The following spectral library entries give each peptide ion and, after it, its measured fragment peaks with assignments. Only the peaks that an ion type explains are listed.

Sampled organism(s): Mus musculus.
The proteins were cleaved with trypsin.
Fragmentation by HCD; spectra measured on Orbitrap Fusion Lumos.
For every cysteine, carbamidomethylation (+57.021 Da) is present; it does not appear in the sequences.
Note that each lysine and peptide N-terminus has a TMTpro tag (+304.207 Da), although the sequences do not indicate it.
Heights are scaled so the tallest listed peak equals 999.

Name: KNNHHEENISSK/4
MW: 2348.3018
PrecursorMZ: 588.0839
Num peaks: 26
110.071 470 Imm-H
267.109 95 HE internal
305.215 88 whole tag
413.913 157 b(5)^3
451.320 284 y(1)
456.926 373 b(6)^3
483.306 232 b(3)^2
499.941 292 b(7)^3
510.195 55 HEEN internal
537.955 695 b(8)^3
538.350 492 y(2)
543.321 81 b(4)-NH3^2
551.835 999 b(4)^2
575.649 92 b(9)^3
583.830 66 precursor-NH3^4
584.079 95 precursor-NH3^4 13C
620.364 133 b(5)^2
624.332 81 y(8)^2
625.385 973 y(3)
738.471 154 y(4)
749.405 51 b(7)^2
806.429 128 b(8)^2
852.514 125 y(5)
862.965 47 b(9)^2
981.555 121 y(6)
1110.597 77 y(7)
Confidence: 99%

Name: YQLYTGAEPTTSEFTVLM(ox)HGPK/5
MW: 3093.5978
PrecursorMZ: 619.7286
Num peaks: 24
101.071 138 Imm-Q
102.055 86 Imm-E
110.071 168 Imm-H
120.081 261 Imm-F
136.076 915 Imm-Y
230.114 120 TGA internal
305.216 202 whole tag
371.731 224 y(4)^2
440.283 115 a(1)
451.321 325 y(1)
468.279 439 b(1)
501.791 132 y(6)^2
548.374 354 y(2)
596.338 999 b(2)
601.849 119 y(8)^2
602.351 167 y(8)^2 13C
605.395 546 y(3)
643.386 125 y(9)-CH4SO^2
675.385 144 y(9)^2
675.886 148 y(9)^2 13C
681.428 108 a(3)
709.422 731 b(3)
742.456 292 y(4)
872.485 114 b(4)
Confidence: 99%

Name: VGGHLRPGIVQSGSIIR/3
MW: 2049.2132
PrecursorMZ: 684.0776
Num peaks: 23
110.071 122 Imm-H
175.119 575 y(1)
271.177 115 y(2)-NH3
305.215 181 whole tag
328.196 242 b(4)^2
404.283 154 b(1)
454.275 220 b(6)-NH3^2
462.788 257 b(6)^2
518.326 108 b(3)
632.374 85 y(6)
645.903 118 b(10)^2
655.386 129 b(4)
678.078 89 precursor-H2O^3
678.400 172 precursor-NH3^3
760.433 104 y(7)
781.958 133 b(13)^2
816.468 194 b(14)-H2O^2
823.977 297 y(16)^2
825.476 364 b(14)^2
859.500 167 y(8)
882.016 189 b(15)^2
1126.659 999 y(11)
1265.730 115 y(12)-NH3
Confidence: 99%